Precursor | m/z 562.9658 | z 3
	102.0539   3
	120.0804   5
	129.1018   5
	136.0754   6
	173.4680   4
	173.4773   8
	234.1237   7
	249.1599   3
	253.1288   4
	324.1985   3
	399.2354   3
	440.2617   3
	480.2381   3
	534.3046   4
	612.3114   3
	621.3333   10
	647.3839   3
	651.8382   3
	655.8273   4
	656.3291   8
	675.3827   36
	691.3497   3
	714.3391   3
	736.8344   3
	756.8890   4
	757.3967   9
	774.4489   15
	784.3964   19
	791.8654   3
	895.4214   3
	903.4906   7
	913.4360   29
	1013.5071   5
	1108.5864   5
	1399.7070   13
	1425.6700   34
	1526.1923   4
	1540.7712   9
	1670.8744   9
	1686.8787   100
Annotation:
534.3046 y5
621.3333 y6 +S
784.3964 y7 +Y
913.4360 y8 +E
399.2354 b3 +IRE
675.3827 b5 +YI
774.4489 b6 +V
903.4906 b7 +E
1540.7712 b13
129.1018 y1-H2O
895.4214 y8-H2O
1399.7070 y12-H2O
647.3839 a5
1686.8787 precursor
102.0539 E immonium
136.0754 Y immonium
Sequences that fit:
* IREYIVEYSRSGSK: confident, 99%
Mods: none | Elemental formula: C74H119N21O24 | Calculated monoisotopic mass: 1685.8737 Da | Taxon: Homo sapiens

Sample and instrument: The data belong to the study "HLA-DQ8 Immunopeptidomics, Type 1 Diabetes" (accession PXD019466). Source species: Homo sapiens. Sample details: material: B lymphoblastoid cells (EBV-transformed), HLA-DQ8 immunopurified peptides; extract: anti-HLA-DQ immunoaffinity, acid elution. Proteolytic digestion was not part of the sample preparation. Measured on Orbitrap Fusion.